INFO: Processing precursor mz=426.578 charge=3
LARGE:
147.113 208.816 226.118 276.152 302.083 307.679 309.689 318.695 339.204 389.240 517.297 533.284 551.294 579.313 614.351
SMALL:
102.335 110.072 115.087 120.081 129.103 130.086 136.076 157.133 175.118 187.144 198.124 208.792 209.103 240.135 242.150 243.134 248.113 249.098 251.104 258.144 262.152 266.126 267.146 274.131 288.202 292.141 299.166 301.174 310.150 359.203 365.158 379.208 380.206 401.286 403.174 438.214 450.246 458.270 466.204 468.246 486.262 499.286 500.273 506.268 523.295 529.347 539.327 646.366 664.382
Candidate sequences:
#1 LQHATIPQIEK	99%
Formula: C57H96N16O17
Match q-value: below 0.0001
Protein: Chaperone protein ClpB (clpB, A0A3Q8CCA7)
Species: Liquorilactobacillus hordei
Precursor neutral mass: 1276.712 Da
Residues whose order the peaks leave open: L1-Q2
Annotation:
y1: 147.113
y2: 276.152
y3: 389.240
y4: 517.297
y5: 614.351
y5²⁺: 307.679
b2: 242.150
b3: 379.208
b4: 450.246
b5: 551.294
b6: 664.382
y1-H2O: 129.103
y1-NH3: 130.086
y2-H2O: 258.144
y4-H2O: 499.286
y4-NH3: 500.273
y5-NH3²⁺: 299.166
b5-H2O: 533.284
b5-H2O²⁺: 267.146
b6-H2O: 646.366
a5: 523.295
int(PQ-CO): 198.124
int(HA): 209.103
int(PQ): 226.118
int(IE): 243.134
int(QH): 266.126
int(HAT-H2O): 292.141
int(HAT): 310.150
int(IPQ): 339.204
int(PQIE): 468.246
H immonium: 110.072

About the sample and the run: Recorded for this sample: organism: Liquorilactobacillus hordei; strain: TMW 1.1822; material: whole culture cells; treatment: none (single culture); time: 10 hour; medium: water kefir medium. Digestion was done with trypsin. Instrument and fragmentation method: Q Exactive HF, HCD.